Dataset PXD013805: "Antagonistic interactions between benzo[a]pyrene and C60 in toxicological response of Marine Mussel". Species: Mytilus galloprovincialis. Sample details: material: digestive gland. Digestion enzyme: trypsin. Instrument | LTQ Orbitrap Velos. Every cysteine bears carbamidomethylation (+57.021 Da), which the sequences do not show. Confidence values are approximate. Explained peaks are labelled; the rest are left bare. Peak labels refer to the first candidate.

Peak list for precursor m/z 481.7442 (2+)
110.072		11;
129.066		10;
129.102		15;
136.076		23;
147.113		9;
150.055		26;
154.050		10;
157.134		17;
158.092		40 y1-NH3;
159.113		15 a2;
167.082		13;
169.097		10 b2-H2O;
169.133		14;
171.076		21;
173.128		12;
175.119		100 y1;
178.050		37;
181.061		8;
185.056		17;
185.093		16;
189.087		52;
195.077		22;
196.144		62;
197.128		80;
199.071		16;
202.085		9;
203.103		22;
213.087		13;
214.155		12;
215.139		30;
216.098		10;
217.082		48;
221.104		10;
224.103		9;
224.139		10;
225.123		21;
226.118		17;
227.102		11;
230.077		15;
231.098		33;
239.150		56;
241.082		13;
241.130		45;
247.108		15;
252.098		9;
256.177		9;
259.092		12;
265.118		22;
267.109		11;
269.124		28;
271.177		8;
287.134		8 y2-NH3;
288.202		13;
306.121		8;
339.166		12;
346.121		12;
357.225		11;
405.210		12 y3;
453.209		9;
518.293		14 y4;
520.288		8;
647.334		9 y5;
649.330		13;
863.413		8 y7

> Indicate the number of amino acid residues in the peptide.
Its length is 8 residues.

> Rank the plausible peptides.
VSEELTER (prob. 98%)

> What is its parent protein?
Prohibitin (MGAL_10B041228, A0A8B6G5S6), residues 148 to 155.